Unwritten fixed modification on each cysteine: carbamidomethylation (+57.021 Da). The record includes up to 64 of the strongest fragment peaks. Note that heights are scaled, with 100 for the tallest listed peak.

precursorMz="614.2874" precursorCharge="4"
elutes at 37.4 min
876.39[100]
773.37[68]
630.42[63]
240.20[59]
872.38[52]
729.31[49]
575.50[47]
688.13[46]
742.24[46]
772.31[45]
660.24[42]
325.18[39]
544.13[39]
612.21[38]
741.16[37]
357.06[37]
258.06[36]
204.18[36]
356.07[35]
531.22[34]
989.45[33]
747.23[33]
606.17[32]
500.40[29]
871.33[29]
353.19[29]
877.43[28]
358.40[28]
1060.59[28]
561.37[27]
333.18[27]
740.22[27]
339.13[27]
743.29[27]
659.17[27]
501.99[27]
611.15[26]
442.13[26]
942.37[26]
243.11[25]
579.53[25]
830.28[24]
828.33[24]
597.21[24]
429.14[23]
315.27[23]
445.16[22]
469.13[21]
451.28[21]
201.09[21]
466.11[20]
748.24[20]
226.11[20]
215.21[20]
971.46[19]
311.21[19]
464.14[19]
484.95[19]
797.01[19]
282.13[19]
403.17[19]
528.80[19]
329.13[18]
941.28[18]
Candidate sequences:
  RFM(ox)HHYNFPQFSVGETGPMR, probability 90%
Mass error: +1.9 ppm | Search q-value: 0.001 | Species: Bacillus subtilis | Neutral mass: 2453.120 Da | Order not fixed by the main ion series: R1-M3, H4-F8, P9-Q10, F11-V13, G14-E15, T16-G17, P18-R20
Marked peaks: 575.50 b(8)(2+) | 688.13 b(10)(2+) | 747.23 y(7) | 871.33 b(6)-NH3 | 561.37 y(5) | 442.13 y(4)-H2O | 828.33 y(8)-H2O | 451.28 b(3) | 748.24 y(7) iso1 | 226.11 b(3)(2+) | 403.17 y(3)

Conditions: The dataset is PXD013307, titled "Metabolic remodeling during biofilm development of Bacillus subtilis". Sample: Bacillus subtilis subsp. subtilis NCIB 3610 = ATCC 6051 = DSM 10. The sample: strain: NCIB 3610; material: pellicle biofilm cells; time: 32 h. The protease used was trypsin. MS2 fragmentation method: HCD. Low-resolution MS/MS; allow 0.5 m/z on fragment masses.